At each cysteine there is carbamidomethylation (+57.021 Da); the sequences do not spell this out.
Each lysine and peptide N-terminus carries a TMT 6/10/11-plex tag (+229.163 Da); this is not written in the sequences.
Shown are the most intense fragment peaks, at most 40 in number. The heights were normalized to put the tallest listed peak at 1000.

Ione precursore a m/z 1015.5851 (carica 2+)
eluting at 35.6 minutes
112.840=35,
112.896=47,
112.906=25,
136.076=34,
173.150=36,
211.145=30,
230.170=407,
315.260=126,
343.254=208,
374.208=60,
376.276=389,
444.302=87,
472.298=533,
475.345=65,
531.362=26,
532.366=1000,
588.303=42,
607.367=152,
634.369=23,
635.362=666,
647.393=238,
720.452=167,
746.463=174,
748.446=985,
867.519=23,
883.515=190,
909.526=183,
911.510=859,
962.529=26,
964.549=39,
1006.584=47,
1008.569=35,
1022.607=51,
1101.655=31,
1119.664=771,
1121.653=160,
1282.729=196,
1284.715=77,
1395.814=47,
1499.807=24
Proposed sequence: LEYLYPLYVDGVK
Assignment confidence: 99%
Modified residues: only the fixed ones | Matched intensity: 96% | Backbone bonds with an ion: 12 of 12 | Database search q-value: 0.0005 | Observed mass: 2029.156 Da
Peak annotations:
y3: 532.37
b4: 748.45
b5: 911.51
y8: 1119.66
b3: 635.36
b2: 472.30
cleaved tag: 230.17
y1: 376.28
y4: 647.39
b1: 343.25
y9: 1282.73
a5: 883.52
y6: 909.53
y5: 746.46
a4: 720.45
b7: 1121.65
a3: 607.37
a1: 315.26
a2: 444.30
b8: 1284.72
y2: 475.35
LYP internal: 374.21
y7: 1022.61
p-H2O++: 1006.58
y10: 1395.81
PLYVD internal: 588.30
b6: 1008.57
imm. Y: 136.08
y8-H2O: 1101.66
PL internal: 211.15

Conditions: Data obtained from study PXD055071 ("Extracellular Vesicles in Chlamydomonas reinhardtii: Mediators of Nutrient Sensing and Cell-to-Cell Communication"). Biological source: Chlamydomonas reinhardtii. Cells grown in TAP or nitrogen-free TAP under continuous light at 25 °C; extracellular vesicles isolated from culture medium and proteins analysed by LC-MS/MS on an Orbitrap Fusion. The sample: material: extracellular vesicles from culture medium. Digestion protease: trypsin. Note that the data were acquired on Orbitrap Fusion with HCD fragmentation.